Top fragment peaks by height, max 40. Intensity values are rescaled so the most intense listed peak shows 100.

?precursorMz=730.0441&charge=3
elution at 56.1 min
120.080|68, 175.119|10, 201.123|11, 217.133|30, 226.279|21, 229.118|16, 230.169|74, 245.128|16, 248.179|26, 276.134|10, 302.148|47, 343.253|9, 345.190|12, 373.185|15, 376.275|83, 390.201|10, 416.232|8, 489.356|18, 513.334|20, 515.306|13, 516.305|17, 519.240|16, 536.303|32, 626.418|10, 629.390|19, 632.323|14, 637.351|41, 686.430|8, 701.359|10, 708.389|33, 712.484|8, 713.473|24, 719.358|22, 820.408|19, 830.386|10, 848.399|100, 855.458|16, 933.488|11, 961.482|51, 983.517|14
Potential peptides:
#1 (+229.16)-C(+57.02)ELSEIPFGAFATC(+57.02)K(+229.16), confident, 99%
Modified residues: a TMT 6/10/11-plex tag on the N-terminus, carbamidomethylation on C1, carbamidomethylation on C14 and a TMT 6/10/11-plex tag on K15; Formula: C92[13C]8H156N20[15N]2O28S2; Theoretical neutral mass: 2187.1110 Da; Precursor mass error: -0.2 ppm; Explained intensity: 75%; Cleavages seen: 12 of 14; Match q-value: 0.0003; Source protein: E3 ubiquitin-protein ligase LRSAM1 (LRSAM1, Q6UWE0); Protein positions: 39-53; Organism: Homo sapiens; Observed mass: 2187.110 Da; Order taken from the database: P7-F8, G9-A10
Matched peaks: 120.080: imm(F), 201.123: int. LS, 217.133: int. PF-CO, 230.169: intact tag, 245.128: int. PF, 276.134: int. FGA, 302.148: int. PFG, 373.185: int. PFGA, 376.275: y(1)+, 390.201: b(1)+, 519.240: b(2)+, 536.303: y(2)+, 632.323: b(3)+, 637.351: y(3)+, 708.389: y(4)+, 719.358: b(4)+, 820.408: a(5)+, 830.386: b(5)-H2O+, 848.399: b(5)+, 855.458: y(5)+, 933.488: a(6)+, 961.482: b(6)+, 983.517: y(7)+

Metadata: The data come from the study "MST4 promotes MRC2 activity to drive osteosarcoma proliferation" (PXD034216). Source organism: Homo sapiens. Sample details: strain: SaOS-2; material: osteosarcoma cells; tmt mix: MST4 overexpression and empty vector control, three replicates each. Cleavage enzyme: trypsin. Recorded with HCD fragmentation (instrument: Orbitrap Fusion).